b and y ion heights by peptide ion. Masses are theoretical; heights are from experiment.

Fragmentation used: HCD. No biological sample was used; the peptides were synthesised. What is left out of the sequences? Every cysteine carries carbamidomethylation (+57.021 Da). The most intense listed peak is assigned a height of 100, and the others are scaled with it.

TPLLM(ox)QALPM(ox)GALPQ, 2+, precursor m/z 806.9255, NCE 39
  [147.076,30.7] = y1
  [199.108,8.7] = b2
  [244.129,100.0] = y2
  [312.192,6.1] = b3
  [357.213,3.5] = y3
  [425.276,4.9] = b4
  [572.311,3.9] = b5
  [700.370,5.5] = b6
  [771.407,14.5] = b7
  [884.491,12.1] = b8

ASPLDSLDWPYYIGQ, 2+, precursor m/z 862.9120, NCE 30
  [147.076,49.8] = y1
  [159.076,3.6] = b2
  [159.095,4.8] = immonium W
  [204.098,100.0] = y2
  [256.129,2.6] = b3
  [317.182,24.4] = y3
  [369.213,4.4] = b4
  [480.245,14.5] = y4
  [484.240,6.5] = b5
  [571.272,6.2] = b6
  [643.309,4.3] = y5
  [684.356,5.2] = b7
  [740.361,57.0] = y6
  [799.383,15.0] = b8
  [926.441,14.2] = y7
  [985.463,20.3] = b9
  [1082.515,2.7] = b10
  [1245.579,7.0] = b11
  [1521.726,1.7] = b13

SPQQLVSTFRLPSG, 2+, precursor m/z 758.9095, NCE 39
  [185.092,37.8] = b2
  [260.124,46.7] = y3
  [313.151,26.5] = b3
  [373.208,12.1] = y4
  [441.209,31.5] = b4
  [529.309,14.0] = y5
  [554.293,12.9] = b5
  [676.378,19.9] = y6
  [777.425,21.8] = y7
  [864.457,100.0] = y8
  [963.526,93.2] = y9
  [1076.610,66.7] = y10
  [1144.611,4.4] = b10
  [1204.668,48.6] = y11
  [1332.727,19.6] = y12

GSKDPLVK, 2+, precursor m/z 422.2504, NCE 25
  [147.113,85.3] = y1
  [246.181,23.3] = y2
  [350.224,26.9] = y6^2
  [388.183,78.4] = b4
  [393.740,10.4] = y7^2
  [456.318,100.0] = y4
  [571.345,13.5] = y5
  [598.320,13.8] = b6
  [697.388,35.3] = b7
  [699.440,13.6] = y6

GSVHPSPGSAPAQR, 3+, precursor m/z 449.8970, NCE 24
  [145.061,1.8] = b2
  [175.119,2.6] = y1
  [236.137,65.0] = y4^2
  [271.656,5.2] = y5^2
  [303.178,3.5] = y2
  [331.666,2.2] = b7^2
  [360.177,2.1] = b8^2
  [374.215,10.0] = y3
  [381.188,9.4] = b4
  [392.209,4.2] = y8^2
  [403.693,10.3] = b9^2
  [439.212,5.0] = b10^2
  [471.267,100.0] = y4
  [542.305,5.3] = y5
  [565.273,6.1] = b6
  [629.337,5.7] = y6
  [686.358,3.7] = y7
  [719.347,5.6] = b8
  [806.379,15.5] = b9
  [877.416,13.9] = b10

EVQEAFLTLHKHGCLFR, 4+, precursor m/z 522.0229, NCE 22
  [229.118,5.6] = b2
  [357.177,0.6] = b3
  [395.195,0.9] = y6^2
  [423.561,3.3] = y10^3
  [459.242,0.6] = y7^2
  [461.256,19.4] = y11^3
  [510.278,31.9] = y12^3
  [527.772,4.3] = y8^2
  [533.957,52.1] = y13^3
  [576.972,100.0] = y14^3
  [584.314,2.6] = y9^2
  [584.803,2.2] = b10^2
  [619.658,57.1] = y15^3
  [634.838,7.1] = y10^2
  [652.324,0.7] = y5
  [652.681,2.1] = y16^3
  [691.380,3.4] = y11^2
  [764.914,2.7] = y12^2
  [800.432,2.5] = y13^2

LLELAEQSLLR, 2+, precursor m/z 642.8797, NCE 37
  [175.119,32.4] = y1
  [227.175,72.7] = b2
  [288.203,11.3] = y2
  [356.218,35.4] = b3
  [401.287,6.9] = y3
  [469.302,2.5] = b4
  [488.319,22.9] = y4
  [540.339,0.6] = b5
  [616.378,34.0] = y5
  [745.420,49.0] = y6
  [816.457,100.0] = y7
  [884.472,0.4] = b8
  [929.541,68.3] = y8
  [1058.584,81.3] = y9
  [1171.668,9.7] = y10

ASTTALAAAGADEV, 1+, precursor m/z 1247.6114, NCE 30
  [361.172,24.9] = b4
  [362.156,15.5] = y3
  [432.209,64.8] = b5
  [545.293,73.0] = b6
  [561.251,29.1] = y6
  [616.330,100.0] = b7
  [632.289,44.7] = y7
  [687.367,79.3] = b8
  [703.326,20.8] = y8
  [758.404,37.4] = b9
  [815.426,42.1] = b10

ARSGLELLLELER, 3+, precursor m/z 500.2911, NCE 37
  [158.092,2.8] = b3^2
  [175.119,22.8] = y1
  [228.146,2.4] = b2
  [304.162,7.0] = y2
  [307.666,1.5] = b6^2
  [315.178,0.4] = b3
  [330.190,0.6] = y5^2
  [364.208,2.3] = b7^2
  [372.199,2.8] = b4
  [417.246,29.6] = y3
  [485.283,13.8] = b5
  [546.288,55.8] = y4
  [598.356,1.4] = b11^2
  [614.326,100.0] = b6
  [659.372,74.5] = y5
  [727.410,62.2] = b7
  [772.456,20.8] = y6
  [840.494,21.9] = b8
  [885.540,3.8] = y7
  [953.578,1.6] = b9
  [1082.620,1.1] = b10

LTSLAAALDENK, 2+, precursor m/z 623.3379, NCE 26
  [147.113,2.1] = y1
  [215.139,39.0] = b2
  [261.156,8.8] = y2
  [302.171,10.8] = b3
  [390.198,6.7] = y3
  [415.255,5.4] = b4
  [416.214,1.7] = y8^2
  [472.756,2.0] = y9^2
  [486.292,9.3] = b5
  [505.225,22.2] = y4
  [516.272,2.5] = y10^2
  [557.329,5.3] = b6
  [566.796,1.9] = y11^2
  [618.309,27.4] = y5
  [628.366,4.6] = b7
  [689.346,51.6] = y6
  [741.451,1.7] = b8
  [760.384,88.8] = y7
  [831.421,100.0] = y8
  [944.505,19.6] = y9
  [985.520,0.4] = b10
  [1031.537,78.3] = y10
  [1132.584,12.0] = y11

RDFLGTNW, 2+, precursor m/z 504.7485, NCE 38
  [205.097,69.4] = y1
  [272.135,48.1] = b2
  [319.140,14.4] = y2
  [419.204,85.4] = b3
  [532.288,75.1] = b4
  [589.309,94.7] = b5
  [690.357,38.8] = b6
  [804.400,100.0] = b7

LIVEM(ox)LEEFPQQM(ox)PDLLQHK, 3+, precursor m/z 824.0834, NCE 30
  [147.113,13.7] = y1
  [227.175,75.1] = b2
  [284.172,25.7] = y2
  [326.244,13.4] = b3
  [412.230,9.3] = y3
  [425.743,17.1] = y7^2
  [455.286,10.0] = b4
  [499.260,9.5] = y8^2
  [525.314,13.8] = y4
  [602.322,16.0] = b5
  [638.398,18.7] = y5
  [675.845,69.2] = y11^2
  [715.406,4.1] = b6
  [749.380,15.2] = y12^2
  [753.425,3.9] = y6
  [844.448,4.5] = b7
  [850.478,100.0] = y7
  [878.422,5.1] = y14^2
  [934.964,3.1] = y15^2
  [973.491,12.6] = b8
  [997.514,20.8] = y8
  [1008.482,10.8] = y16^2
  [1120.559,4.6] = b9
  [1125.572,9.9] = y9
  [1350.683,35.0] = y11
  [1497.752,4.8] = y12

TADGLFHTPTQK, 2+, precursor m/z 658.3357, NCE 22
  [147.113,25.5] = y1
  [173.092,21.6] = b2
  [275.171,6.3] = y2
  [288.119,13.5] = b3
  [345.140,8.6] = b4
  [356.193,4.2] = y6^2
  [429.727,5.7] = y7^2
  [458.225,23.0] = b5
  [473.272,57.9] = y4
  [486.269,4.7] = y8^2
  [514.780,100.0] = y9^2
  [572.293,75.3] = y10^2
  [574.320,38.4] = y5
  [605.293,9.8] = b6
  [607.812,16.5] = y11^2
  [711.378,41.9] = y6
  [742.352,26.2] = b7
  [843.400,52.5] = b8
  [858.447,59.3] = y7
  [971.531,5.2] = y8
  [1028.552,11.9] = y9
  [1041.500,10.9] = b10
  [1143.579,23.4] = y10
  [1169.559,17.3] = b11

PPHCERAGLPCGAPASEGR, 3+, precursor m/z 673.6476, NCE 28
  [195.113,12.6] = b2
  [232.140,32.6] = y2
  [308.656,10.4] = y6^2
  [501.227,100.0] = y10^2
  [509.748,34.7] = b9^2
  [616.305,59.7] = y6
  [621.245,8.9] = b5
  [638.290,8.7] = b11^2
  [702.319,39.5] = b13^2
  [744.363,25.5] = y8
  [764.370,10.1] = y15^2
  [844.386,63.7] = y16^2
  [894.401,39.4] = b17^2
  [904.394,9.0] = y9
  [912.915,91.3] = y17^2
  [961.441,64.9] = y18^2
  [1001.447,39.7] = y10
  [1018.489,20.0] = b9